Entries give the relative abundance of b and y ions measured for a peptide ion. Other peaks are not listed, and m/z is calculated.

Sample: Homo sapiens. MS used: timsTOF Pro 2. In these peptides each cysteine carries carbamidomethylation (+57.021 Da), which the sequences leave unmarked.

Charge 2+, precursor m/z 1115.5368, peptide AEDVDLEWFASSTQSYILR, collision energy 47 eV
(288.203 0.714) <y_2>
(316.114 0.480) <b_3>
(401.287 0.338) <y_3>
(415.182 0.143) <b_4>
(530.209 0.325) <b_5>
(564.350 0.831) <y_4>
(643.293 0.143) <b_6>
(651.382 0.156) <y_5>
(772.336 0.922) <b_7>
(779.441 0.143) <y_6>
(880.489 0.273) <y_7>
(958.415 0.286) <b_8>
(967.521 0.364) <y_8>
(1054.553 0.520) <y_9>
(1105.484 1.000) <b_9>
(1125.590 0.299) <y_10>
(1176.521 0.299) <b_10>
(1272.658 0.325) <y_11>
(1458.738 0.532) <y_12>

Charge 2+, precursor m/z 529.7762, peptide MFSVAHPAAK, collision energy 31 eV
(279.116 0.538) <b_2>
(289.187 0.547) <y_3>
(366.148 1.000) <b_3>
(386.240 0.623) <y_4>
(523.299 0.415) <y_5>
(594.336 0.292) <y_6>
(673.313 0.330) <b_6>
(693.404 0.358) <y_7>
(780.436 0.443) <y_8>
(841.403 0.245) <b_8>
(927.505 0.670) <y_9>

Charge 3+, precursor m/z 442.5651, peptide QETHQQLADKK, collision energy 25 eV
(461.272 0.280) <y_4>
(574.356 1.000) <y_5>
(590.291 0.473) <b_10²⁺>
(599.315 0.258) <y_10²⁺>
(624.274 0.591) <b_5>

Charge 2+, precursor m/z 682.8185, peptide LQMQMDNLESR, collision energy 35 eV
(242.150 0.843) <b_2>
(262.151 0.278) <y_2>
(373.190 0.621) <b_3>
(391.194 0.352) <y_3>
(501.249 0.315) <b_4>
(504.278 0.574) <y_4>
(618.321 1.000) <y_5>
(733.348 0.750) <y_6>
(747.316 0.102) <b_6>
(864.388 0.509) <y_7>
(974.443 0.213) <b_8>
(992.447 0.259) <y_8>
(1123.487 0.991) <y_9>
(1251.546 0.102) <y_10>

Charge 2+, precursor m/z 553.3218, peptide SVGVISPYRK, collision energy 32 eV
(343.198 0.442) <b_4>
(466.277 1.000) <y_3>
(563.330 0.711) <y_4>
(650.362 0.212) <y_5>
(763.446 0.231) <y_6>
(862.515 0.654) <y_7>
(919.536 0.385) <y_8>

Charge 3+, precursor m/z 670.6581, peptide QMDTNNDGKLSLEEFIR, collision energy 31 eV
(260.106 0.196) <b_2>
(375.133 0.681) <b_3>
(435.271 0.384) <y_3>
(476.181 0.681) <b_4>
(564.314 0.384) <y_4>
(567.830 0.072) <y_9²⁺>
(596.340 0.413) <y_10²⁺>
(653.854 0.203) <y_11²⁺>
(659.309 0.116) <b_12²⁺>
(693.357 0.478) <y_5>
(767.897 0.290) <y_13²⁺>
(806.441 0.145) <y_6>
(818.420 0.210) <y_14²⁺>
(875.934 0.210) <y_15²⁺>
(893.473 1.000) <y_7>
(941.454 0.290) <y_16²⁺>
(1006.557 0.370) <y_8>
(1191.673 0.225) <y_10>
(1306.700 0.312) <y_11>